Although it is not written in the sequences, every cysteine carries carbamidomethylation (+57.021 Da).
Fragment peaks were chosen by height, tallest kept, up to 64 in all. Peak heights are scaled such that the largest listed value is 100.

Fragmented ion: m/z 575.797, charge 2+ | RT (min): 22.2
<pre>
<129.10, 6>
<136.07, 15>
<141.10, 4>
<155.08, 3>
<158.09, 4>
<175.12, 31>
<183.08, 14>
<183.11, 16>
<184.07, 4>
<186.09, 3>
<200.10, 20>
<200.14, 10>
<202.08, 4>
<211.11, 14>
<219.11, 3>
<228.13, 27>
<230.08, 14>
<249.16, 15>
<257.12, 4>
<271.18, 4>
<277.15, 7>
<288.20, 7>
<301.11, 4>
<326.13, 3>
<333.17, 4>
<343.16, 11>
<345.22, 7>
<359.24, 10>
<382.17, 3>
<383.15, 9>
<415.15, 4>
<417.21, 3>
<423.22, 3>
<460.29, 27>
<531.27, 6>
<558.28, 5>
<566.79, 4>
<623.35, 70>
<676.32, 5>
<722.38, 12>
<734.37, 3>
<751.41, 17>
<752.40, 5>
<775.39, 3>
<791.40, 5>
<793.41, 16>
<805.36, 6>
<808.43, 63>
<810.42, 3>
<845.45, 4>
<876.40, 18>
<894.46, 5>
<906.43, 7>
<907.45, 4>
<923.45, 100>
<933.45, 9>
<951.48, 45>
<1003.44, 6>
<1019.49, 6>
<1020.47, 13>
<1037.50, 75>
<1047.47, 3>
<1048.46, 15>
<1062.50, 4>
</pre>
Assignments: 136.07 is imm(Y); 158.09 is y_1-17; 175.12 is y_1; 186.09 is internal GQ; 200.14 is a_2; 202.08 is internal ND-28; 211.11 is b_2-17; 228.13 is b_2; 230.08 is internal ND; 271.18 is y_2-17; 288.20 is y_2; 301.11 is internal DGQ; 326.13 is b_3-17; 343.16 is b_3; 359.24 is y_3; 382.17 is b_4-18; 383.15 is b_4-17; 415.15 is internal NDGQ; 460.29 is y_4; 566.79 is prec-18^2; 623.35 is y_5; 734.37 is y_6-17; 751.41 is y_6; 791.40 is y_7-17; 808.43 is y_7; 906.43 is y_8-17; 923.45 is y_8; 1019.49 is y_9-18; 1020.47 is y_9-17; 1037.50 is y_9
Potential peptides:
#1 INDGQYTAIR (firm)
Modified residues: none
Share of listed intensity explained: 66%
Bond coverage: 9 of 9
Order not fixed by the main ion series: none

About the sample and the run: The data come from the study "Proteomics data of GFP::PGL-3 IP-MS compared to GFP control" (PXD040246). The sample originates from Caenorhabditis elegans. Enzyme used for proteolysis: trypsin. MS/MS on Orbitrap Exploris 480, fragmentation by HCD.